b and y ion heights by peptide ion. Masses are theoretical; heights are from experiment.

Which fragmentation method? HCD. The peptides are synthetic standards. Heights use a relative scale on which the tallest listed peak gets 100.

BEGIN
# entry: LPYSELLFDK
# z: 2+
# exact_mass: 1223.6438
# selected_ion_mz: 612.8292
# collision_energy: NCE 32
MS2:
147.113 : 10 y1
211.144 : 15 b2
262.140 : 14 y2
374.207 : 2 b3
409.208 : 18 y3
461.239 : 1 b4
507.761 : 1 y8(2+)
522.292 : 10 y4
556.287 : 100 y9(2+)
590.282 : 8 b5
635.376 : 8 y5
703.366 : 9 b6
764.419 : 8 y6
816.450 : 2 b7
851.451 : 49 y7
963.519 : 1 b8
1014.514 : 50 y8
1078.546 : 1 b9
1111.567 : 20 y9
END

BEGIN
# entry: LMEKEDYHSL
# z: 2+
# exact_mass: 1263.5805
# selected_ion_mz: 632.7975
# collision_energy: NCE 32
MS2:
110.071 : 97 immonium H
132.102 : 14 y1
219.134 : 41 y2
245.132 : 67 b2
356.193 : 55 y3
510.735 : 16 y8(2+)
519.256 : 32 y4
523.734 : 29 b8(2+)
567.250 : 33 b9(2+)
576.255 : 50 y9(2+)
746.339 : 53 b6
763.326 : 33 y6
891.421 : 62 y7
909.402 : 48 b7
1020.463 : 100 y8
1151.504 : 36 y9
END

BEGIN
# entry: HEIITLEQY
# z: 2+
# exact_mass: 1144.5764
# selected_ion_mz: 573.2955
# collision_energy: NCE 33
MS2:
182.081 : 86 y1
267.109 : 77 b2
297.666 : 5 b5(2+)
310.140 : 23 y2
354.208 : 1 b6(2+)
380.193 : 81 b3
418.729 : 8 b7(2+)
439.182 : 2 y3
493.277 : 67 b4
594.325 : 100 b5
707.409 : 71 b6
836.451 : 57 b7
964.510 : 12 b8
END

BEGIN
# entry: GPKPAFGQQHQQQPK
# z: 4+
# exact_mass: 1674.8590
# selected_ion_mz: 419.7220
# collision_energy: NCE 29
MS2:
147.113 : 5 y1
155.081 : 10 b2
226.137 : 1 b5(2+)
244.166 : 45 y2
283.176 : 13 b3
299.671 : 1 b6(2+)
328.182 : 1 b7(2+)
350.182 : 1 b10(3+)
372.224 : 4 y3
380.229 : 9 b4
383.204 : 8 y6(2+)
409.207 : 4 y10(3+)
447.233 : 6 y7(2+)
451.266 : 94 b5
465.237 : 4 y12(3+)
500.283 : 9 y4
507.936 : 5 y13(3+)
511.262 : 4 y8(2+)
539.773 : 100 y9(2+)
598.335 : 6 b6
613.307 : 22 y10(2+)
628.341 : 15 y5
648.826 : 4 y11(2+)
652.828 : 1 b12(2+)
655.356 : 2 b7
697.352 : 11 y12(2+)
765.400 : 19 y6
893.459 : 7 y7
1078.539 : 1 y9
END

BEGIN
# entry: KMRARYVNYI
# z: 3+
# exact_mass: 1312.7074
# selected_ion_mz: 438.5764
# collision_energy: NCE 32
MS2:
132.102 : 24 y1
295.165 : 4 y2
322.195 : 3 b5(2+)
403.726 : 1 b6(2+)
416.244 : 1 b3
453.261 : 4 b7(2+)
510.282 : 100 b8(2+)
591.814 : 22 b9(2+)
593.313 : 2 y9(2+)
END

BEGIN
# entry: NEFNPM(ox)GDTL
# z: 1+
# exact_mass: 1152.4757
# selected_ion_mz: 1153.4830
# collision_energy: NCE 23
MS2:
244.093 : 1 b2
391.161 : 1 b3
505.204 : 3 b4
602.257 : 1 b5
649.286 : 100 y6
749.292 : 7 b6
763.329 : 24 y7
806.314 : 4 b7
910.398 : 9 y8
921.341 : 12 b8
1022.388 : 14 b9
1039.440 : 2 y9
END

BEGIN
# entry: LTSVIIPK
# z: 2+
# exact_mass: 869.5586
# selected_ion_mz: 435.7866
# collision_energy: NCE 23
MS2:
147.113 : 14 y1
215.139 : 52 b2
244.166 : 29 y2
328.721 : 5 y6(2+)
357.250 : 8 y3
401.239 : 4 b4
470.334 : 12 y4
569.402 : 9 y5
656.434 : 100 y6
757.482 : 36 y7
END

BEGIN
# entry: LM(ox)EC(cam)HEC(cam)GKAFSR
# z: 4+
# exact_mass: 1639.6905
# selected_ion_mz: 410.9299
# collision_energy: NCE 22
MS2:
175.119 : 2 y1
240.632 : 4 y4(2+)
261.127 : 4 b2
262.151 : 4 y2
304.679 : 1 y5(2+)
333.190 : 1 y6(2+)
344.133 : 3 b5(2+)
364.507 : 3 y9(3+)
387.821 : 2 b9(3+)
390.169 : 1 b3
408.654 : 1 b6(2+)
409.219 : 9 y3
413.205 : 8 y7(2+)
417.850 : 8 y10(3+)
460.864 : 37 y11(3+)
477.727 : 9 y8(2+)
480.257 : 8 y4
509.876 : 100 y12(3+)
546.256 : 7 y9(2+)
581.228 : 3 b9(2+)
626.271 : 5 y10(2+)
1033.354 : 1 b8
END

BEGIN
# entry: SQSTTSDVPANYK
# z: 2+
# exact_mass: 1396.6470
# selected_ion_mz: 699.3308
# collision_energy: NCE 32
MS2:
147.113 : 6 y1
216.098 : 56 b2
303.130 : 12 b3
310.176 : 10 y2
404.178 : 1 b4
424.219 : 11 y3
495.256 : 4 y4
592.309 : 100 y5
691.377 : 15 y6
707.284 : 2 b7
806.404 : 8 y7
893.436 : 17 y8
994.484 : 20 y9
1095.532 : 10 y10
1182.564 : 26 y11
END

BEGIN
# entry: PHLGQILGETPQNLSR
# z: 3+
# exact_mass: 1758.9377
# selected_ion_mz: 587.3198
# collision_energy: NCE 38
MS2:
175.119 : 34 y1
235.119 : 36 b2
262.151 : 12 y2
267.145 : 5 b5(2+)
348.203 : 8 b3
357.698 : 32 y6(2+)
375.235 : 8 y3
405.224 : 8 b4
489.278 : 22 y4
533.283 : 40 b5
617.337 : 25 y5
646.367 : 43 b6
714.389 : 100 y6
759.451 : 11 b7
815.437 : 17 y7
816.473 : 14 b8
945.515 : 10 b9
1001.501 : 28 y9
1046.563 : 4 b10
END

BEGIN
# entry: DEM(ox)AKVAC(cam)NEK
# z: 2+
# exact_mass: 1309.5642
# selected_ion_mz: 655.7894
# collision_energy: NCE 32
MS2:
147.113 : 80 y1
245.077 : 36 b2
392.112 : 37 b3
533.755 : 32 y9(2+)
550.229 : 27 y4
621.266 : 75 y5
720.334 : 100 y6
848.429 : 34 y7
919.467 : 32 y8
END

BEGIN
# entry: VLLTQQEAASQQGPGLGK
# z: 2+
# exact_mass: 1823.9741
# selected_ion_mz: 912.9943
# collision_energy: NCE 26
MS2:
204.134 : 58 y2
213.160 : 78 b2
326.244 : 46 b3
471.293 : 32 y5
528.314 : 93 y6
656.373 : 38 y7
750.376 : 30 y15(2+)
784.431 : 24 y8
871.463 : 85 y9
942.500 : 88 y10
1013.537 : 100 y11
1142.580 : 97 y12
1270.639 : 63 y13
1398.697 : 53 y14
1499.745 : 52 y15
END

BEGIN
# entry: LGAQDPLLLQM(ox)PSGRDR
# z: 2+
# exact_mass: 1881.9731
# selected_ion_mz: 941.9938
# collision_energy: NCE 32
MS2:
171.113 : 1 b2
175.119 : 12 y1
242.150 : 1 b3
290.146 : 1 y2
370.208 : 1 b4
485.235 : 4 b5
503.268 : 1 y4
687.353 : 2 y6
695.372 : 2 b7
699.880 : 100 y12(2+)
808.456 : 3 b8
834.389 : 1 y7
921.540 : 2 b9
1049.599 : 1 b10
1075.531 : 1 y9
1708.869 : 1 b16
END